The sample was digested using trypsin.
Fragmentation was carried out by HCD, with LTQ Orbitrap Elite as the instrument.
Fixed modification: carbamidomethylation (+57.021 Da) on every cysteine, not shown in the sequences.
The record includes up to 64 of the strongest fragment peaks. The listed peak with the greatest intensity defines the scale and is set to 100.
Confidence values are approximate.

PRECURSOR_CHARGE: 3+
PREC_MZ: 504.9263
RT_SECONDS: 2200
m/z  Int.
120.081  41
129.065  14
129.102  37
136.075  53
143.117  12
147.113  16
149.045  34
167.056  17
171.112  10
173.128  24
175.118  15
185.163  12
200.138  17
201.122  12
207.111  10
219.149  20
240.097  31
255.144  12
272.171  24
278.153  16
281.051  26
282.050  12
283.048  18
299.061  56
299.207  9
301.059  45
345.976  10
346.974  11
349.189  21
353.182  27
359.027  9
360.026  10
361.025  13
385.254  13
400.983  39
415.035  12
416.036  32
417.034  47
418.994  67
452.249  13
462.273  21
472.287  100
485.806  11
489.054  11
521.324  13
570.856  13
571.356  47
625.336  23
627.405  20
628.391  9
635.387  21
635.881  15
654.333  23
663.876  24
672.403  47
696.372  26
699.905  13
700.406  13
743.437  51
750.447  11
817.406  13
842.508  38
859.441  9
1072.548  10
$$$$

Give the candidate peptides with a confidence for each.
FVGHAAAYAYLAMK - 0.99

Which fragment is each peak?
147.113 y1
278.153 y2
349.189 y3
462.273 y4
625.336 y5
696.372 y6
859.441 y7
1072.548 y10
654.333 b7
129.102 y1-H2O
219.149 a2
120.081 F immonium
136.075 Y immonium

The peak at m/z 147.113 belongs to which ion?
m/z 147.113 represents y1, namely the last residue (K), charge 1+.

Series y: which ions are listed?
y1, y2, y3, y4, y5, y6, y7 and y10.